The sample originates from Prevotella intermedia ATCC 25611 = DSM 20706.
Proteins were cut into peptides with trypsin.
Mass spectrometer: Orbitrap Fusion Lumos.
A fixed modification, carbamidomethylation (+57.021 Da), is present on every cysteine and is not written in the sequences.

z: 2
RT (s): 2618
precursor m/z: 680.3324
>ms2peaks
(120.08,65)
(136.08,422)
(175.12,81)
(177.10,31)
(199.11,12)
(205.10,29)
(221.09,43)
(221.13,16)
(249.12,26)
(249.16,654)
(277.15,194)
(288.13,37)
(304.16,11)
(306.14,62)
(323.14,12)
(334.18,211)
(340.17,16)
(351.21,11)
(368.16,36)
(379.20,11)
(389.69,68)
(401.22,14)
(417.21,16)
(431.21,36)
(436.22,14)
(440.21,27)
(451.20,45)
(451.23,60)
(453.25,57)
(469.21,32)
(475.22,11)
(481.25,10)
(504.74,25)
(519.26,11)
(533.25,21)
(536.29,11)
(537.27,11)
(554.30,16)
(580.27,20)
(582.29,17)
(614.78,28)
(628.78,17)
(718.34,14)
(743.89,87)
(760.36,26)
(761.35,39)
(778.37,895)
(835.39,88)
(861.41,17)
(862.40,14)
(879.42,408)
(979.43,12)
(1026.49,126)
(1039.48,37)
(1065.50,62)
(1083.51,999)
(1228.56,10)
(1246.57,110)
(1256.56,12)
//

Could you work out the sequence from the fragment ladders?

Since the precursor at m/z 680.3324 has charge 2+, its neutral mass is 1358.650 Da.

With water plus a proton (19.018) as the starting point, the y ladder from the C-terminus reads:
y1 175.12: +156.10 = R
y2 304.16: +129.04 = E
y3 451.23: +147.07 = F
y4 580.27: +129.04 = E
y6 778.37: +198.10 = possibly P + T (order not shown)
y7 879.42: +101.05 = T
y8 1026.49: +147.07 = F
y9 1083.51: +57.02 = G
y10 1246.57: +163.06 = Y
From the last y ion to the intact peptide (MH+): 113.09 = L/I

Here is the b series, read from the N-terminus and starting from a proton (1.007):
b2 277.15: +276.14 = possibly L/I + Y (order not shown)
b3 334.18: +57.03 = G
b4 481.25: +147.07 = F
b5 582.29: +101.04 = T

Putting the steps together: LYGFT<198.10>EFER. This is not a full sequence. Each L may be isoleucine.

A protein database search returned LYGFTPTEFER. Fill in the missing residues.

198.10 Da is PT, whose residues add up to 198.100.
Total: 1358.651 Da calculated, 1358.650 Da from the precursor.

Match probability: 99%
Marked peaks:
y9+	1083.51
y6+	778.37
a2+	249.16
Imm-Y	136.08
y7+	879.42
b3+	334.18
b2+	277.15
y8+	1026.49
y10+	1246.57
y1+	175.12
y6++	389.69
Imm-F	120.08
y9-H2O+	1065.50
int GFT	306.14
y3+	451.23
a4+	453.25
int YG	221.09
y6-NH3+	761.35
int GFT-H2O	288.13
int YGF	368.16
y7-H2O++	431.21
int YGFT	469.21
int GF-CO	177.10
int GF	205.10
y10-H2O++	614.78
y7++	440.21
int FT	249.12
y6-H2O+	760.36
y8-H2O++	504.74
y9-H2O++	533.25
y4+	580.27
y7-H2O+	861.41
b5+	582.29
a5+	554.30
int FT-CO	221.13
y7-NH3+	862.40
int TP	199.11
int PTEF	475.22
y2+	304.16
y10-H2O+	1228.56
b4+	481.25